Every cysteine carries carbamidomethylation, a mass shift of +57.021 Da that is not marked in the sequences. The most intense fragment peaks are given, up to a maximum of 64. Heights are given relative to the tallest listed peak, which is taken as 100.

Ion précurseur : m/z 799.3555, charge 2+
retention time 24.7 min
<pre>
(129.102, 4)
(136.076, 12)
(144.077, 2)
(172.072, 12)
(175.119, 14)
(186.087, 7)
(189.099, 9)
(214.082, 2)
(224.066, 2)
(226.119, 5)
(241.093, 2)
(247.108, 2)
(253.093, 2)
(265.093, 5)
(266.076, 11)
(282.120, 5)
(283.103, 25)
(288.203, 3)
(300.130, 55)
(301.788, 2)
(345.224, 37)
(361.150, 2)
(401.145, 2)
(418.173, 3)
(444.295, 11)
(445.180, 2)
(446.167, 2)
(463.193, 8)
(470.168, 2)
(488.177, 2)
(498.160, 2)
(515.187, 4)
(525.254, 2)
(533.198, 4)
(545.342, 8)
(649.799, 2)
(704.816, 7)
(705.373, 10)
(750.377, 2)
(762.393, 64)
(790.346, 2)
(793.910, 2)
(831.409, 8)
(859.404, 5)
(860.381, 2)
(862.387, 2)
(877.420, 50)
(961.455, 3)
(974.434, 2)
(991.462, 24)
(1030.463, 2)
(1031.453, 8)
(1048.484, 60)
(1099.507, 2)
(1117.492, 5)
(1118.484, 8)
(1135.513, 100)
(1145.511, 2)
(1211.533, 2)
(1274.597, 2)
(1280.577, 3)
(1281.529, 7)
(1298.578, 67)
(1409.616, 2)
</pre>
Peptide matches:
* NGQYSGNN[+0.9840]GCTVGLR (0.99)
Cleavages seen: 13 of 14
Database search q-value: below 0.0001
Species: Sordaria macrospora
Fragment matches: y1 175.119, y2 288.203, y3 345.224, y4 444.295, y5 545.342, y6 705.373, y7 762.393, y8 877.420, y9 991.462, y10 1048.484, y11 1135.513, y12 1298.578, y12(2+) 649.799, b2 172.072, b3 300.130, b4 463.193, y8-H2O 859.404, y9-NH3 974.434, y10-H2O 1030.463, y10-NH3 1031.453, y11-NH3 1118.484, y12-H2O 1280.577, y13-NH3 1409.616, y13-H2O(2+) 704.816, b3-H2O 282.120, b3-NH3 283.103, b4-H2O 445.180, b4-NH3 446.167, b5-NH3 533.198, a2 144.077, prec-H2O(2+) 790.346, int(GQ) 186.087, int(GCTV) 418.173, immonium Y 136.076

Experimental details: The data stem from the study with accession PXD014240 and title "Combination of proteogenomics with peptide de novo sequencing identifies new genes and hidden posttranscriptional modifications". This sample is of Sordaria macrospora origin. Experimental condition: strain: R19027 (wild type); genotype: wild type; genome: PRJNA391581; material: mycelium; time: 7 days; medium: BMM liquid medium; method: trypsin digestion, pH 8. Protein cleavage by trypsin.